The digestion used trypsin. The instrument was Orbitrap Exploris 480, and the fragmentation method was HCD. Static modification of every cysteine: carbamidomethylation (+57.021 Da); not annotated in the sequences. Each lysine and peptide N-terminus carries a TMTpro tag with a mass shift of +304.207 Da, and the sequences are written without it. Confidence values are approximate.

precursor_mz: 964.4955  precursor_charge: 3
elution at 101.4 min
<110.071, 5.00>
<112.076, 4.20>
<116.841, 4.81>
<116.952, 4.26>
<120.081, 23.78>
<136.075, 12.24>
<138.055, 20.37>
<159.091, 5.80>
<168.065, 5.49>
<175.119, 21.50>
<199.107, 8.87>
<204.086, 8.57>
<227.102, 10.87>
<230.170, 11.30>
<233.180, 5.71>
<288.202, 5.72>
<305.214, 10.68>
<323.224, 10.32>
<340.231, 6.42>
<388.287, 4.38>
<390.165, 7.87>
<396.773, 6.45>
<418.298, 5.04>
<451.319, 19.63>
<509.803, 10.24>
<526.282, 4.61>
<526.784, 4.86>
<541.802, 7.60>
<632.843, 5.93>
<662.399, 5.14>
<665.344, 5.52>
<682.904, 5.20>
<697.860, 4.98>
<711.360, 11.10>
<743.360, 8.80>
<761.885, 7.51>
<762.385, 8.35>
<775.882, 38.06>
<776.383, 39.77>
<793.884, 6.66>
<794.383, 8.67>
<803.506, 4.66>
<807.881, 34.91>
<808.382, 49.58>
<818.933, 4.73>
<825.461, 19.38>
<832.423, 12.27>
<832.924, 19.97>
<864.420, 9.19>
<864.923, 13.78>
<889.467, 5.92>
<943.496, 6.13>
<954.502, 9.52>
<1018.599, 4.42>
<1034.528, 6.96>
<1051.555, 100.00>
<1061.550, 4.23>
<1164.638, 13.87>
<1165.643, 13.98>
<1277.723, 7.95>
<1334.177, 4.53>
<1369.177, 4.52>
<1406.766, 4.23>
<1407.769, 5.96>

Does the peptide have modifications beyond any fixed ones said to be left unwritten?
The answer is yes: oxidation on M5.

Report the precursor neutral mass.
2890.465 Da, calculated as (m/z − 1.00728) × 3.

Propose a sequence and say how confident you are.
#1 RVFIM(ox)DNCEELIPEYLNFIR (0.99)

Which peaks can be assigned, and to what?
ion	m/z
F immonium	120.081
Y immonium	136.075
y_1	175.119
y_2	288.202
cleaved tag	305.214
int PEY	390.165
y_8(2+)	526.282
y_8(2+) 13C	526.784
b_6(2+)	541.802
y_5	662.399
b_9(2+)	743.360
b_4-17	803.506
b_10(2+)	807.881
b_10(2+) 13C	808.382
y_6	825.461
b_11(2+)	864.420
b_11(2+) 13C	864.923
y_7	954.502
b_6-64	1018.599
y_8-17	1034.528
y_8	1051.555
y_9	1164.638
y_9 13C	1165.643
y_10	1277.723
y_11	1406.766
y_11 13C	1407.769

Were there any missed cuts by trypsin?
The peptide has 1, after R1.

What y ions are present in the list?
y1, y2, y5, y6, y7, y8, y9, y10 and y11.